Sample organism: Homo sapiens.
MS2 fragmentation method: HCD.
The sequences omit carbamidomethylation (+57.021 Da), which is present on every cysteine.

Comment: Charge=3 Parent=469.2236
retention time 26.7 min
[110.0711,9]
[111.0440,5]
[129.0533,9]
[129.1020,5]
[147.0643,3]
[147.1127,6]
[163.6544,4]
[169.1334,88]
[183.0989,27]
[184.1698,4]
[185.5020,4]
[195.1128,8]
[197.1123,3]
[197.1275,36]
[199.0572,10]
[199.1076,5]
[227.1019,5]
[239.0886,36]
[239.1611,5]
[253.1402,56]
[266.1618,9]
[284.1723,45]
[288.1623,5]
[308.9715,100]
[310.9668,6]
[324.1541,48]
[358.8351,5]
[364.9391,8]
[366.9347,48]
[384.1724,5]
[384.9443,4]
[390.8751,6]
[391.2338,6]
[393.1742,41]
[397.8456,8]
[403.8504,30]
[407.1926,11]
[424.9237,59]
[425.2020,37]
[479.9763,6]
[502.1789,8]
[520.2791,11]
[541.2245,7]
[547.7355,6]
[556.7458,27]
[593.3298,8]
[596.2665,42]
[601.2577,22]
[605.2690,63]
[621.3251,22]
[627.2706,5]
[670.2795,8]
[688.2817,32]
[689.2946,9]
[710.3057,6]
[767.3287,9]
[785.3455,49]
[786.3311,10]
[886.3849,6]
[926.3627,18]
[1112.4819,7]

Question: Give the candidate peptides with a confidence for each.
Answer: PVPPETPSDSDHK
How sure: confident

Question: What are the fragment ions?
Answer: 169.13 a(2), 605.27 y(11)²⁺, 785.35 y(7), 324.15 PPE internal, 284.17 y(2), 596.27 y(11)-H2O²⁺, 393.17 y(7)²⁺, 425.20 PPET internal, 197.13 b(2), 688.28 y(6), 403.85 y(11)³⁺, 556.75 y(10)²⁺, 621.33 b(6), 601.26 y(5), 520.28 b(5), 266.16 y(2)-H2O, 110.07 imm(H), 767.33 y(7)-H2O, 502.18 PSDSD internal, 593.33 a(6), 195.11 PP internal, 670.28 y(6)-H2O, 1112.48 y(10), 147.11 y(1), 886.38 y(8), 547.74 y(10)-H2O²⁺, 391.23 b(4), 129.10 y(1)-H2O, 227.10 PE internal, 199.11 TP internal, 384.17 y(7)-H2O²⁺